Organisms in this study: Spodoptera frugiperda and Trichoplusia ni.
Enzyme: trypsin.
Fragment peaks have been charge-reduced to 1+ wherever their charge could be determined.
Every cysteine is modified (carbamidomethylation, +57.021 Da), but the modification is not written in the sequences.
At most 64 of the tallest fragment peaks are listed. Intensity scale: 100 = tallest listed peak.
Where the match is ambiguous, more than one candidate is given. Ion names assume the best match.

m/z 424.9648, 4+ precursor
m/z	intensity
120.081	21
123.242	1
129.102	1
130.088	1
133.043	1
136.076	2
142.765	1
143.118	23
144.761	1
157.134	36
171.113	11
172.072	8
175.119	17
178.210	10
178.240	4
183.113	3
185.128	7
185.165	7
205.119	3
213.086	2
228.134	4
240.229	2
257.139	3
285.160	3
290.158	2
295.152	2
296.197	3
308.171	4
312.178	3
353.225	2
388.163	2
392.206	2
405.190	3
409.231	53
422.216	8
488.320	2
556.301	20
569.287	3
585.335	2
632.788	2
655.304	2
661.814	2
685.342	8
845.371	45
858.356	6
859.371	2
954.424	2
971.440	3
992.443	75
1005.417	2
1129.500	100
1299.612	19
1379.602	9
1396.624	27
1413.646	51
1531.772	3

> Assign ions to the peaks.
120.081 imm(F) | 133.043 imm(C(cam)) | 143.118 a2 | 157.134 internal AL-CO | 171.113 b2 | 172.072 internal NG | 175.119 y1 | 185.128 internal AL | 205.119 y3++ | 228.134 internal LN | 295.152 y2-NH3 | 308.171 internal GIH | 312.178 y2 | 392.206 y3-NH3 | 409.231 y3 | 422.216 internal NGIH | 556.301 y4 | 685.342 y5 | 845.371 y6 | 992.443 y7 | 1129.500 y8 | 1299.612 y10 | 1396.624 y11-NH3 | 1413.646 y11

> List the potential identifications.
VALNGIHFCEFPHR (secure)

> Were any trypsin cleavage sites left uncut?
No.